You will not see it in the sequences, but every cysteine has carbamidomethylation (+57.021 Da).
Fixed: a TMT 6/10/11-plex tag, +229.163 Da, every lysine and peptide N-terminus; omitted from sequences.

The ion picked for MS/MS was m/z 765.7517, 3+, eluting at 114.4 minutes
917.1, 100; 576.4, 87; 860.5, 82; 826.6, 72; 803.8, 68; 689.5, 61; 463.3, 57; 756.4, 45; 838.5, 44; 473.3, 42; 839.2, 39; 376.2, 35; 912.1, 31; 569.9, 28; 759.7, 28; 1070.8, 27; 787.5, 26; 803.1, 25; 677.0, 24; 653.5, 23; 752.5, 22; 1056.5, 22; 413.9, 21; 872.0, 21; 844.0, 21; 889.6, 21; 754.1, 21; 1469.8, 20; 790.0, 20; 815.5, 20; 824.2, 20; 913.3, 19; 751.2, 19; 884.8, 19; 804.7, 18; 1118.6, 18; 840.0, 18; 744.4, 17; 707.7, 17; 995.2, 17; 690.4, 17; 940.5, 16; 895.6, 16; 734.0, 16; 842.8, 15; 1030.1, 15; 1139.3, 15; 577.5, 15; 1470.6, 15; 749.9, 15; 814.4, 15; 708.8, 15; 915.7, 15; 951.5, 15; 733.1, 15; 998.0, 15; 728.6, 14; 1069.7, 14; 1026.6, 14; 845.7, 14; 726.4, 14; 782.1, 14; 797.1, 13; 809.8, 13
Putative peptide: GFTSASTQEMTVHLLSK
Chance of being right: 90%
Molecular formula: C95[13C]8H169N23[15N]2O31S
Mass error: -0.6 ppm
Explained intensity: 46%
Bonds covered: 7 of 16
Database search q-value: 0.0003
Source protein: Protein furry homolog-like (FRYL, O94915)
Position in protein: 2066-2082
Neutral mass: 2294.233 Da
Peaks accounted for:
mz,ion
376.2,y1
413.9,y5²⁺
463.3,y2
569.9,b9²⁺
576.4,y3
577.5,y3 13C
677.0,b11-H2O²⁺
689.5,y4
690.4,y4 13C
726.4,b12-H2O²⁺
759.7,prec-H2O³⁺
803.8,b13²⁺
826.6,y5
860.5,b14²⁺
872.0,y14-H2O²⁺
917.1,b15²⁺
951.5,b16-H2O²⁺
1026.6,y7
1469.8,b12

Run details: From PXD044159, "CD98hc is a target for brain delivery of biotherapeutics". Species of origin: Homo sapiens. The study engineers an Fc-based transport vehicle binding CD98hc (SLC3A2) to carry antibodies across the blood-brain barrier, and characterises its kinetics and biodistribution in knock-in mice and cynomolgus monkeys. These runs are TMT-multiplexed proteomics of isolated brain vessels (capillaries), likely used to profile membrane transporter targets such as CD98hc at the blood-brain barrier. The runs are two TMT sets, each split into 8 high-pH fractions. Peptides were generated by digestion with trypsin. Mass spectrometer: Orbitrap Fusion. Fragmentation method: CID. MS2 resolution: low (0.5 m/z tolerance).